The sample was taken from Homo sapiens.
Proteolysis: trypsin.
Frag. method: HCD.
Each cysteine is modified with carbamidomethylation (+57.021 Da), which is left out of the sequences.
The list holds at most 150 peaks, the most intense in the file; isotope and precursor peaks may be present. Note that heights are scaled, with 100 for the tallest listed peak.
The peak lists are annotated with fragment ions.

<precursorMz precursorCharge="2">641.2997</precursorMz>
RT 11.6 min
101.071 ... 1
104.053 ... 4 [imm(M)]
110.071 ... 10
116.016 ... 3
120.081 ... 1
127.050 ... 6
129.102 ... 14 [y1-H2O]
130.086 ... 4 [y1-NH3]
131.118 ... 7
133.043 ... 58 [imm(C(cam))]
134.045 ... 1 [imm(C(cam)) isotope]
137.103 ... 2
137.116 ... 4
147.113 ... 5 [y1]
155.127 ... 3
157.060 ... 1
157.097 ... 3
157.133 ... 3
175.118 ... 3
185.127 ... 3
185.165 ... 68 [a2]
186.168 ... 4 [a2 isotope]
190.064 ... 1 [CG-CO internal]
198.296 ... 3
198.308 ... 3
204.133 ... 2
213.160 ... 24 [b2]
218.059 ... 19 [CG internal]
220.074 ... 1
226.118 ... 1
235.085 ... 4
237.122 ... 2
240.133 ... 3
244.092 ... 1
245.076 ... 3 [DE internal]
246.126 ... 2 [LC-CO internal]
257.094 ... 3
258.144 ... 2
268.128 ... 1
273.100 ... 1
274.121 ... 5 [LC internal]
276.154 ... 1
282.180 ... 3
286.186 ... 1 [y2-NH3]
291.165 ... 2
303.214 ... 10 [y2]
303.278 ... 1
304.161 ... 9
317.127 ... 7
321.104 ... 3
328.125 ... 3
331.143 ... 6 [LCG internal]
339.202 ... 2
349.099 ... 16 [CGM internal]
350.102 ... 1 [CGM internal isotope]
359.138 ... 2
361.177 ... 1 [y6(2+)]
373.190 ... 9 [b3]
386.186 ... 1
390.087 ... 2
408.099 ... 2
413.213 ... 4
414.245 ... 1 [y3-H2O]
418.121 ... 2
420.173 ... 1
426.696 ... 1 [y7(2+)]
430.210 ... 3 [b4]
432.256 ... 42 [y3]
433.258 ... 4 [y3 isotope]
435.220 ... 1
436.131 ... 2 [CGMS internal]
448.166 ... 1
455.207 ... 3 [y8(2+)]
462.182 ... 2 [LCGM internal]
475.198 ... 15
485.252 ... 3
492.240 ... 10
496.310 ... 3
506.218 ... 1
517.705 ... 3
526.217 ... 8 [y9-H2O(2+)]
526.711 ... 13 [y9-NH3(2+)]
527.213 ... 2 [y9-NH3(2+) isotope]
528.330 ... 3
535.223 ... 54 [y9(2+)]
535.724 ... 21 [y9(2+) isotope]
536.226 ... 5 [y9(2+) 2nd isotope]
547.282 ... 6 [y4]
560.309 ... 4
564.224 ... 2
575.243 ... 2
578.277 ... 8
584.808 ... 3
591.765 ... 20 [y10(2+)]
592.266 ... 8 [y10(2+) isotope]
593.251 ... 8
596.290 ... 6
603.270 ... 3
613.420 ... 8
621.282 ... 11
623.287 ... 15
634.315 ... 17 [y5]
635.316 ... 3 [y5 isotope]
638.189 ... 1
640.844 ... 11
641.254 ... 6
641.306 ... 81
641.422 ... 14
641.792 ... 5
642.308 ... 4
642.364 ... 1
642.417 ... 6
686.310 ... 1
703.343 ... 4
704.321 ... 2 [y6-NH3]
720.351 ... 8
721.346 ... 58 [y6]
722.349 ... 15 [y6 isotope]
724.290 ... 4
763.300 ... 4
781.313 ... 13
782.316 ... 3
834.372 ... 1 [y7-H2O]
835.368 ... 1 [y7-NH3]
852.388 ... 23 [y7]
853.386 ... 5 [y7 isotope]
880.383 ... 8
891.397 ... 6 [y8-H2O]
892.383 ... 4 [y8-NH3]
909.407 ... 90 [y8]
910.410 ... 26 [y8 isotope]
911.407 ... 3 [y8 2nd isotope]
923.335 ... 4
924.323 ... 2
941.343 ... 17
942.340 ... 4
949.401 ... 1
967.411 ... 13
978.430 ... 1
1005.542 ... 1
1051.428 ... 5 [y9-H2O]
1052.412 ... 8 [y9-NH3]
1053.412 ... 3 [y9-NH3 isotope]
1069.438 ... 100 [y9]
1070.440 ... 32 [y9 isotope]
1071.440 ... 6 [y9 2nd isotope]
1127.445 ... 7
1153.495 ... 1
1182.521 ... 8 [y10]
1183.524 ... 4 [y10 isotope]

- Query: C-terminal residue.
  K (lysine).

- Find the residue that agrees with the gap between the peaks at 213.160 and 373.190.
  The peaks are 160.030 apart, matching cysteine (C) with carbamidomethylation with residue mass 160.031.

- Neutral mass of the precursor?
  1280.585 Da, which is the difference m/z − 1.00728 multiplied by 2.

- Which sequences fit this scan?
  VLCGMSSDERK - near certain

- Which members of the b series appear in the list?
  b2, b3 and b4.

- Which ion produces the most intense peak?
  That peak, m/z 1069.438, is y9: the last 9 residues (CGMSSDERK), charge 1+.

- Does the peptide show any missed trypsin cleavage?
  1 missed, following R10.